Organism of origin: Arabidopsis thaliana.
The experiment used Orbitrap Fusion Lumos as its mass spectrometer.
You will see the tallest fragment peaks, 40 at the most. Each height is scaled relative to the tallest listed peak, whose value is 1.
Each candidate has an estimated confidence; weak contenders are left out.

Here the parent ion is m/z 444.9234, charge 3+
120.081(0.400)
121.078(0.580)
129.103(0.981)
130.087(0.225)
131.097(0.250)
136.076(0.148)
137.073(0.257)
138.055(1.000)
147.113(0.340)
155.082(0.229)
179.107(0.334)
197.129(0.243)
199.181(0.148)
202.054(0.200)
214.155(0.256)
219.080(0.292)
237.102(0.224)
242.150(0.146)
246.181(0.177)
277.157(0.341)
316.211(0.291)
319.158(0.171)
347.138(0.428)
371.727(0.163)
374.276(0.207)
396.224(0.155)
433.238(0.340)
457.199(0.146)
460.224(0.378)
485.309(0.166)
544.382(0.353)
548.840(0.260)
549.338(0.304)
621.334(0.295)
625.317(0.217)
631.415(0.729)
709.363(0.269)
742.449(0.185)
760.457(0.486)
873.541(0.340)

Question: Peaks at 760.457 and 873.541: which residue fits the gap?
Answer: The distance between the peaks is 113.084, which fits the residue mass of leucine or isoleucine (L/I), 113.084.

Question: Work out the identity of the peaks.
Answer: y1-18 at 129.103; y1-17 at 130.087; y1 at 147.113; b2-64 at 155.082; int QL-28 at 214.155; b2 at 219.080; int QL at 242.150; y2 at 246.181; y6^2 at 316.211; b3 at 347.138; y7-18^2 at 371.727; y3 at 374.276; b4-64 at 396.224; b4 at 460.224; y5 at 544.382; y10-18^2 at 548.840; y10-18^2 iso1 at 549.338; y6 at 631.415; y7-18 at 742.449; y7 at 760.457; y8 at 873.541

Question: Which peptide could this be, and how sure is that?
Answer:
1. AM(ox)QLLESGLKVK: near certain, 99%

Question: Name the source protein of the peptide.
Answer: Large ribosomal subunit protein uL5z (RPL11A, P42795), residues 78 to 89 (not unique: other genes encoding it, 1).

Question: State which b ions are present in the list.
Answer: b2, b3 and b4.

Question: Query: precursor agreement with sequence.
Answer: Expected m/z 444.9234; deviation +0.1 ppm.

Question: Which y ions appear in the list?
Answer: y1, y2, y3, y5, y6, y7 and y8.